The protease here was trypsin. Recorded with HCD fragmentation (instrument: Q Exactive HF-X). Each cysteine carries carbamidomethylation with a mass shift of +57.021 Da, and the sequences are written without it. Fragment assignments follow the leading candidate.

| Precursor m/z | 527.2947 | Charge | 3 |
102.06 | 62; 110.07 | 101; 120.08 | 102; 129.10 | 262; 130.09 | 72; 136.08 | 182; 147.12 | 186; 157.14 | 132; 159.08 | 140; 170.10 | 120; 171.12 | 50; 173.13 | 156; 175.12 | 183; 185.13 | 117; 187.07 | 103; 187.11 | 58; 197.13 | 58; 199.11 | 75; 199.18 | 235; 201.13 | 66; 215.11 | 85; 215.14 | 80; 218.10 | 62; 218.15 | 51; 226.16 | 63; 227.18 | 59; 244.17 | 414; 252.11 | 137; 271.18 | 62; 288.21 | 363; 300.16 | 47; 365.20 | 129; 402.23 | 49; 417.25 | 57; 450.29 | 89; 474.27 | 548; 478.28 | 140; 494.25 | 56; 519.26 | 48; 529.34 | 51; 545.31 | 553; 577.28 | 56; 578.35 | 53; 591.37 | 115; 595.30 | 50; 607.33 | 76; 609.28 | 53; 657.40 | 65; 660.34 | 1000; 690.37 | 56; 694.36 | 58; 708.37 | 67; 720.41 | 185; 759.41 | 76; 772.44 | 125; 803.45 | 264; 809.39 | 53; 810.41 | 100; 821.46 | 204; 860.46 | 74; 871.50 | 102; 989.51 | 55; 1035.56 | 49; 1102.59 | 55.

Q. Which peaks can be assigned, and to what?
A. {"y1 +R": 175.12, "y2 +I": 288.21, "y3 +E": 417.25, "y4 +G": 474.27, "y5 +A": 545.31, "y6 +D": 660.34, "y7 +V": 759.41, "y8 +T": 860.46, "y9 +E": 989.51, "y10 +L": 1102.59, "b2 +II": 227.18, "b4 +NH": 478.28, "b5 +L": 591.37, "b6 +E": 720.41, "b7 +T": 821.46, "b9 +VD": 1035.56, "y2-NH3": 271.18, "b7-H2O": 803.45, "b7-H2O++": 402.23, "a2": 199.18, "a4": 450.29, "int(DA-CO)": 159.08, "int(TV-CO)": 173.13, "int(DA)": 187.07, "int(VD-CO)": 187.11, "int(TV)": 201.13, "int(VD)": 215.11, "int(NH)": 252.11, "int(GEI)": 300.16, "int(INH)": 365.20, "int(NHLE)": 494.25, "immonium E": 102.06, "immonium H": 110.07}

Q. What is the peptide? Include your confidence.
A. IINHLETVDAGEIR
How sure: near certain, 99%

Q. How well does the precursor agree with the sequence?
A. That is an error of +16.2 ppm, since the calculated m/z is 527.2861.

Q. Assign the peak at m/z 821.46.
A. You are looking at b7 at m/z 821.46, which corresponds to the first 7 residues (IINHLET), charge 1+.

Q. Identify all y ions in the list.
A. y1, y2, y3, y4, y5, y6, y7, y8, y9 and y10.